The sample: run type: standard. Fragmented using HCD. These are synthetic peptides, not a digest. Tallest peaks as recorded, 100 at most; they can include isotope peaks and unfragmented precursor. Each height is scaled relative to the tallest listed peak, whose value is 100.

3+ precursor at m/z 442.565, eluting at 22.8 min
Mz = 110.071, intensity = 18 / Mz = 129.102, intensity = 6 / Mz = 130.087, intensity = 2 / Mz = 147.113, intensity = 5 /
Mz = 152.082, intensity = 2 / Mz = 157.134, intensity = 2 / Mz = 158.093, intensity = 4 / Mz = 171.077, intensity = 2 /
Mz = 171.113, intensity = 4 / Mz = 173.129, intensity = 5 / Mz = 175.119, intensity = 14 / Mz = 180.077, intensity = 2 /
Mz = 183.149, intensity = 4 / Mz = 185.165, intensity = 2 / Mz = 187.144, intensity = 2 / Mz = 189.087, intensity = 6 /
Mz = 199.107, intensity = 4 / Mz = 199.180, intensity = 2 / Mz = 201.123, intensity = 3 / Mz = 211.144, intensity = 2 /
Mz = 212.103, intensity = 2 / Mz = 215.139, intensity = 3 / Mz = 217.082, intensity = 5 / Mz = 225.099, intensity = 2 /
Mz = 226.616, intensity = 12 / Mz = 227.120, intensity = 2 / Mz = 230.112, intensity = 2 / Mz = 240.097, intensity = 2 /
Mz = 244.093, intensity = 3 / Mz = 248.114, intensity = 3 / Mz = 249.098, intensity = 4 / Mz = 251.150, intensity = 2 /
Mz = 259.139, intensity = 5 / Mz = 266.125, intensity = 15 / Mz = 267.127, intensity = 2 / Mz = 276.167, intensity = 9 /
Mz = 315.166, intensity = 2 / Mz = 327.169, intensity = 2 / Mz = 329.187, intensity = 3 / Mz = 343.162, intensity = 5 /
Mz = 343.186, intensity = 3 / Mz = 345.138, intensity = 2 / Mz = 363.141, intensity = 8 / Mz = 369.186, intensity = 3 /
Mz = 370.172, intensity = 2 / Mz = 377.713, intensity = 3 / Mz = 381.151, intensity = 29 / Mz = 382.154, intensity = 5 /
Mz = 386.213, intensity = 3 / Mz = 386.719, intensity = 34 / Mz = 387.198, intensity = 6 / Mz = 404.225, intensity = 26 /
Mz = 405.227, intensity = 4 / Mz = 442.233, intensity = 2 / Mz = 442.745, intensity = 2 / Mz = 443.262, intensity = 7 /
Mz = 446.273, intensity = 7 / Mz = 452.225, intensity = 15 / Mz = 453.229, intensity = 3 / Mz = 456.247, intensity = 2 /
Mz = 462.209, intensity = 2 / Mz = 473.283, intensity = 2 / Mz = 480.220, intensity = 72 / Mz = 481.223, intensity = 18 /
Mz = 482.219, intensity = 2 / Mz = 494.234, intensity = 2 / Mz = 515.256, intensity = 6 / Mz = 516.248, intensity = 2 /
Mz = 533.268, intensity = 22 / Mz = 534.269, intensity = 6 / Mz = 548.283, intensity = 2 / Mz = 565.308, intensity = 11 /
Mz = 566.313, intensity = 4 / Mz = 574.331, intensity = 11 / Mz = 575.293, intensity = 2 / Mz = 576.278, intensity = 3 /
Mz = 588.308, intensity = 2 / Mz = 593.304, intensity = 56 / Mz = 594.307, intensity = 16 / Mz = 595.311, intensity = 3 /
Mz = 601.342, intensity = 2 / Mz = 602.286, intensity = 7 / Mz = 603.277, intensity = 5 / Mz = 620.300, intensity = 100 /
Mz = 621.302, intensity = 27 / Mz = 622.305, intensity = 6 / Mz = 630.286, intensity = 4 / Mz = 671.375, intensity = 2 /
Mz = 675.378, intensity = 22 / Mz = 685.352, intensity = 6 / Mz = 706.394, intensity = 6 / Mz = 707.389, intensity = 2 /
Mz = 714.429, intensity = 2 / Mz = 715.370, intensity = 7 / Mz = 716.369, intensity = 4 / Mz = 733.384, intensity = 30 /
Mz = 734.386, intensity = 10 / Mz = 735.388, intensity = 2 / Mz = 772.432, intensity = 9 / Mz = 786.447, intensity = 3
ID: HQDVLLSEQTR (high)
Modified residues: none; Molecular formula: C55H92N18O20; Calculated mass: 1324.6735 Da; Bonds covered: 9 of 10; Residues the ladder does not order: H1-Q2
Annotation:
m/z 110.071: H immonium
m/z 158.093: y1-NH3
m/z 173.129: LS-CO internal
m/z 175.119: y1
m/z 189.087: SE-CO internal
m/z 201.123: LS internal
m/z 212.103: QT-H2O internal
m/z 217.082: SE internal
m/z 230.112: QT internal
m/z 244.093: QD internal
m/z 248.114: b2-H2O
m/z 249.098: b2-NH3
m/z 259.139: y2-NH3
m/z 266.125: b2
m/z 267.127: b2 iso1
m/z 276.167: y2
m/z 343.162: QDV internal
m/z 345.138: SEQ internal
m/z 363.141: b3-H2O
m/z 381.151: b3
m/z 382.154: b3 iso1
m/z 386.213: y3-H2O
m/z 387.198: y3-NH3
m/z 404.225: y3
m/z 405.227: y3 iso1
m/z 452.225: a4
m/z 453.229: a4 iso1
m/z 456.247: QDVL internal
m/z 462.209: b4-H2O
m/z 480.220: b4
m/z 481.223: b4 iso1
m/z 515.256: y4-H2O
m/z 533.268: y4
m/z 534.269: y4 iso1
m/z 565.308: a5
m/z 566.313: a5 iso1
m/z 575.293: b5-H2O
m/z 593.304: b5
m/z 594.307: b5 iso1
m/z 595.311: b5 iso2
m/z 602.286: y5-H2O
m/z 603.277: y5-NH3
m/z 620.300: y5
m/z 621.302: y5 iso1
m/z 622.305: y5 iso2
m/z 706.394: b6
m/z 715.370: y6-H2O
m/z 716.369: y6-H2O iso1
m/z 733.384: y6
m/z 734.386: y6 iso1
m/z 735.388: y6 iso2